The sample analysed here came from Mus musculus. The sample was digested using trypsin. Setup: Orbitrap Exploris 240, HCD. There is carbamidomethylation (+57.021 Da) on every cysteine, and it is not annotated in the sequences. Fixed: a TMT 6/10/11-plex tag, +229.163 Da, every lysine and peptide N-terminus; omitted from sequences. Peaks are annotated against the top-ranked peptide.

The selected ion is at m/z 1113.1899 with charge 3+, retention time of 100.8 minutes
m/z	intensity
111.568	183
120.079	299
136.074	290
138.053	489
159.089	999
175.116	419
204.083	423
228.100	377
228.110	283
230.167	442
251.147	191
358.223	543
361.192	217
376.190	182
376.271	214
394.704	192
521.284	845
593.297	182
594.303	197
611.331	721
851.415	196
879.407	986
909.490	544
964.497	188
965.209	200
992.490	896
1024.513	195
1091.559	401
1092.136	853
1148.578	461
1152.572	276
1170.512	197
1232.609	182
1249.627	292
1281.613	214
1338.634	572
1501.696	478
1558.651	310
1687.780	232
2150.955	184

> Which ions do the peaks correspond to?
159.09: W immonium, 879.41: b5+, 992.49: b6+, 521.28: b2+, 611.33: y4+, 1338.63: y11+, 909.49: y7+, 358.22: b1+, 1501.70: y12+, 1148.58: b8+, 230.17: cleaved tag, 175.12: y1+, 1091.56: b7+, 1249.63: b9+, 136.07: Y immonium, 1152.57: y9+, 1687.78: y13+, 361.19: y2+, 1281.61: y10+, 594.30: y4-NH3+, 851.42: a5+, 1024.51: y8+, 251.15: HL internal, 964.50: a6+, 1232.61: b9-NH3+

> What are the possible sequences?
1. QYPCTLVGTWNTWYGEQDQAVHLWR (near certain, 99%)

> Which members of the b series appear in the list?
b1, b2, b5, b6, b7, b8 and b9.